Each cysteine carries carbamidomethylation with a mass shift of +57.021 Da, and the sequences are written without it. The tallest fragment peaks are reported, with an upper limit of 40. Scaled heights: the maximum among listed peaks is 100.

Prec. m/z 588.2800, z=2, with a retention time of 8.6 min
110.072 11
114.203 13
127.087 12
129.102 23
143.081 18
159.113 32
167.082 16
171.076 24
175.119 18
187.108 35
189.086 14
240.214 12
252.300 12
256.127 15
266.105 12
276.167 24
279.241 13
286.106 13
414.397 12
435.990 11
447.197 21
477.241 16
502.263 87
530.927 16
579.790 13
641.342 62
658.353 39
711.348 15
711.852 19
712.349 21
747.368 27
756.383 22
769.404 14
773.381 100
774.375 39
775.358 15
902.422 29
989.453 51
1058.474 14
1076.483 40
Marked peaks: 175.119 is y1, 276.167 is y2, 502.263 is y4, 658.353 is y6, 773.381 is y7, 902.422 is y8, 989.453 is y9, 1076.483 is y10, 187.108 is b2, 1058.474 is y10-H2O, 256.127 is b3-H2O, 159.113 is a2
Proposed sequence: VSSEN(+0.98)GVPETR
Chance of being right: 99%
PTMs: deamidation on N5 | Explained intensity: 48% | Bond coverage: 8 of 10 | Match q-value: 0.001 | Residues whose order the peaks leave open: G6-V7, P8-E9

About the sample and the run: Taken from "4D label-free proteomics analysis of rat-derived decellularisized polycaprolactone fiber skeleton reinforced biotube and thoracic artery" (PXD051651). The sample was obtained from Rattus norvegicus. Decellularized scaffolds trypsin-digested; peptides separated on EASY-nLC 1000 nano-UHPLC, NSI ionization, analysed label-free (4D) on Orbitrap Exploris 480. The sample: material: decellularized polycaprolactone fiber reinforced biotube. The sample was digested using trypsin. Which fragmentation method? HCD.